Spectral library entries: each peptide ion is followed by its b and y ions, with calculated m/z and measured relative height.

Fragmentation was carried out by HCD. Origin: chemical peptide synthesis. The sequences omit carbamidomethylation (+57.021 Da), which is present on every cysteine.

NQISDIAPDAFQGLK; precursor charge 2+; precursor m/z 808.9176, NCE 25
(147.113, 30) "y1"
(243.109, 999) "b2"
(317.218, 50) "y3"
(356.193, 539) "b3"
(443.225, 100) "b4"
(445.277, 40) "y4"
(558.252, 230) "b5"
(592.345, 40) "y5"
(663.382, 70) "y6"
(671.336, 170) "b6"
(687.867, 10) "y13++"
(742.373, 170) "b7"
(751.896, 10) "y14++"
(778.409, 20) "y7"
(875.462, 979) "y8"
(946.499, 879) "y9"
(1059.583, 210) "y10"
(1174.610, 200) "y11"
(1261.642, 779) "y12"
(1374.726, 360) "y13"

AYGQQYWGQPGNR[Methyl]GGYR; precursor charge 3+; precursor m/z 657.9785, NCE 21
(235.108, 220) "b2"
(292.129, 40) "b3"
(420.188, 110) "b4"
(445.733, 350) "y8++"
(509.762, 50) "y9++"
(538.273, 450) "y10++"
(548.246, 130) "b5"
(631.313, 659) "y11++"
(711.310, 100) "b6"
(712.845, 739) "y12++"
(776.874, 679) "y13++"
(840.903, 80) "y14++"
(869.414, 999) "y15++"
(897.389, 70) "b7"
(950.945, 20) "y16++"
(1082.469, 70) "b9"

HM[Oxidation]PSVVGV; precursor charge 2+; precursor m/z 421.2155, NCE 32
(118.086, 370) "y1"
(175.108, 589) "y2"
(235.097, 40) "b4++"
(274.176, 50) "y3"
(285.102, 999) "b2"
(469.186, 110) "b4"
(568.255, 460) "b5"
(667.323, 120) "b6"
(724.345, 60) "b7"

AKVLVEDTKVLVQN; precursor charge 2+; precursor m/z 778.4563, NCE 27
(133.061, 120) "y1"
(200.139, 939) "b2"
(261.119, 999) "y2"
(299.208, 689) "b3"
(360.188, 300) "y3"
(412.292, 639) "b4"
(473.272, 170) "y4"
(511.360, 669) "b5"
(542.324, 80) "b10++"
(572.340, 90) "y5"
(598.866, 150) "b11++"
(640.403, 240) "b6"
(648.400, 240) "b12++"
(678.890, 20) "y12++"
(700.435, 130) "y6"
(712.430, 689) "b13++"
(742.938, 80) "y13++"
(755.430, 270) "b7"
(801.483, 320) "y7"
(856.477, 120) "b8"
(916.510, 300) "y8"
(984.572, 190) "b9"
(1045.552, 919) "y9"
(1083.641, 330) "b10"
(1144.621, 689) "y10"
(1196.725, 480) "b11"
(1257.705, 559) "y11"
(1295.793, 839) "b12"
(1356.773, 330) "y12"
(1423.852, 40) "b13"

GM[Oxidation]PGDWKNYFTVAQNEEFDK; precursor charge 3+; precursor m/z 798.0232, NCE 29
(147.113, 120) "y1"
(205.064, 420) "b2"
(262.140, 120) "y2"
(359.138, 20) "b4"
(409.208, 220) "y3"
(455.201, 20) "y7++"
(490.720, 120) "y8++"
(533.227, 30) "b9++"
(538.251, 150) "y4"
(540.254, 30) "y9++"
(606.761, 20) "b10++"
(657.285, 40) "b11++"
(660.245, 30) "b6"
(664.312, 20) "y11++"
(667.293, 130) "y5"
(742.337, 30) "b13++"
(781.336, 360) "y6"
(863.388, 20) "b15++"
(866.912, 20) "y14++"
(902.383, 60) "b8"
(909.395, 380) "y7"
(959.952, 90) "y15++"
(980.432, 999) "y8"
(1045.976, 80) "y17++"
(1065.446, 80) "b9"
(1079.500, 340) "y9"
(1094.503, 769) "y18++"
(1180.548, 390) "y10"
(1212.514, 40) "b10"
(1313.562, 60) "b11"
(1327.616, 140) "y11"
(1490.680, 40) "y12"
(1604.723, 40) "y13"

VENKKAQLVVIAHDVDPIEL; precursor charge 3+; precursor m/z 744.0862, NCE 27
(132.102, 170) "y1"
(229.118, 50) "b2"
(261.145, 130) "y2"
(343.161, 20) "b3"
(471.281, 60) "y4"
(505.803, 30) "b9++"
(555.338, 20) "b10++"
(599.351, 20) "b5"
(611.880, 20) "b11++"
(647.398, 10) "b12++"
(670.388, 20) "b6"
(715.928, 50) "b13++"
(716.906, 20) "y13++"
(773.441, 100) "b14++"
(798.447, 20) "b7"
(822.975, 100) "b15++"
(880.489, 999) "b16++"
(911.531, 30) "b8"
(929.015, 350) "b17++"
(985.557, 519) "b18++"
(1010.599, 40) "b9"
(1050.078, 140) "b19++"
(1109.668, 30) "b10"
(1222.752, 30) "b11"
(1293.789, 20) "b12"

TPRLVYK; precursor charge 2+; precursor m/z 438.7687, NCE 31
(147.113, 779) "y1"
(199.108, 20) "b2"
(234.650, 30) "b4++"
(284.184, 50) "b5++"
(310.176, 440) "y2"
(355.209, 70) "b3"
(388.245, 310) "y6++"
(409.245, 30) "y3"
(468.293, 200) "b4"
(567.361, 999) "b5"
(678.430, 50) "y5"
(730.425, 679) "b6"
(775.482, 100) "y6"

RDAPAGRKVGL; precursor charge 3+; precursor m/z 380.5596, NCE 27
(132.102, 294) "y1"
(189.123, 309) "y2"
(220.616, 73) "b4++"
(256.135, 15) "b5++"
(272.135, 294) "b2"
(288.192, 29) "y3"
(315.208, 29) "y6++"
(343.172, 999) "b3"
(362.696, 118) "b7++"
(399.253, 250) "y8++"
(416.287, 44) "y4"
(426.744, 617) "b8++"
(434.772, 294) "y9++"
(476.278, 573) "b9++"
(492.285, 73) "y10++"
(504.789, 779) "b10++"
(511.262, 44) "b5"
(568.284, 15) "b6"
(572.388, 15) "y5"
(629.409, 250) "y6"
(700.446, 220) "y7"
(797.499, 88) "y8"
(868.536, 29) "y9"